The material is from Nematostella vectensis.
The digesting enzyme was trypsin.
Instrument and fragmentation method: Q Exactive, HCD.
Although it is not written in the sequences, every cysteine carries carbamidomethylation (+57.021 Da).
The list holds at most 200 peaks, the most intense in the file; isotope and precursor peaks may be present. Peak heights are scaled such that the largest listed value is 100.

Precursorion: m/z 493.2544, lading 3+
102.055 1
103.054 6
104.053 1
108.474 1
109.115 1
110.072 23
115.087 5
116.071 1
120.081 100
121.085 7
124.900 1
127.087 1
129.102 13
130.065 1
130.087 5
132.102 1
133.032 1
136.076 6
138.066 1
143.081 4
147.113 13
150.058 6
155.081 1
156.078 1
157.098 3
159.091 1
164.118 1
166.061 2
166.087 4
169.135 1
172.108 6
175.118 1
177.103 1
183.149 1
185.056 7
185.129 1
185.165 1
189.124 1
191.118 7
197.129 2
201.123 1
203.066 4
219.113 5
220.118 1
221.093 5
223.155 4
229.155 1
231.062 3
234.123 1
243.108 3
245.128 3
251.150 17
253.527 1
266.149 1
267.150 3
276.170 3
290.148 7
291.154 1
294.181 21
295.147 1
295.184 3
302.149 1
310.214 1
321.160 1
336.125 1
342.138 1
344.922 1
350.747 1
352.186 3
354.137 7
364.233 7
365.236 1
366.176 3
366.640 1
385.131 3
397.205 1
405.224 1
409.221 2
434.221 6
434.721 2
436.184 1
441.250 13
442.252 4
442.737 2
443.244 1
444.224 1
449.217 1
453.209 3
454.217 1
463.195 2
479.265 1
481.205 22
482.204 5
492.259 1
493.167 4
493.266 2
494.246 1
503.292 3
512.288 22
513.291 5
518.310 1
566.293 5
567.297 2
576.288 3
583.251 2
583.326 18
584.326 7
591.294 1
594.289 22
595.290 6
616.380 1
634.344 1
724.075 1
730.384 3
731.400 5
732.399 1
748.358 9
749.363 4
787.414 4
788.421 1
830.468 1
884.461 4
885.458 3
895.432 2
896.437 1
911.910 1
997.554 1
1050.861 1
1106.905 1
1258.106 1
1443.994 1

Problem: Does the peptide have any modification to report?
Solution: No modification to report.

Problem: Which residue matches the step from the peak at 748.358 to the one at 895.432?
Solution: A difference of 147.074 is observed; it matches phenylalanine (F), residue mass 147.068.

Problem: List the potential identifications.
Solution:
  DDIHLPGFAAFFK - very strong

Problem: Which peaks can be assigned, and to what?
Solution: 147.113 (y1); 294.181 (y2); 441.250 (y3); 512.288 (y4); 583.326 (y5); 787.414 (y7); 884.461 (y8); 442.737 (y8^2+); 997.554 (y9); 231.062 (b2); 481.205 (b4); 594.289 (b5); 748.358 (b7); 895.432 (b8); 129.102 (y1-H2O); 130.087 (y1-NH3); 276.170 (y2-H2O); 566.293 (y5-NH3); 434.221 (y8-NH3^2+); 463.195 (b4-H2O); 203.066 (a2); 453.209 (a4); 115.087 (internal AA-CO); 127.087 (internal PG-CO); 143.081 (internal AA); 155.081 (internal PG); 191.118 (internal FA-CO); 219.113 (internal FA); 223.155 (internal IH-CO); 251.150 (internal IH); 267.150 (internal FF-CO); 290.148 (internal FAA); 295.147 (internal FF); 302.149 (internal PGF); 364.233 (internal IHL); 366.176 (internal DIH); 405.224 (internal HLPG); 444.224 (internal PGFAA); 479.265 (internal DIHL); 591.294 (internal PGFAAF); 110.072 (H immonium); 120.081 (F immonium); 121.085 (F immonium 13C); 220.118 (internal FA 13C); 291.154 (internal FAA 13C); 295.184 (y2 13C); 365.236 (internal IHL 13C); 434.721 (y8-NH3^2+ 13C); 442.252 (y3 13C); 454.217 (a4 13C); 482.204 (b4 13C); 513.291 (y4 13C); 567.297 (y5-NH3 13C); 584.326 (y5 13C); 595.290 (b5 13C); 749.363 (b7 13C); 788.421 (y7 13C); 885.458 (y8 13C); 896.437 (b8 13C)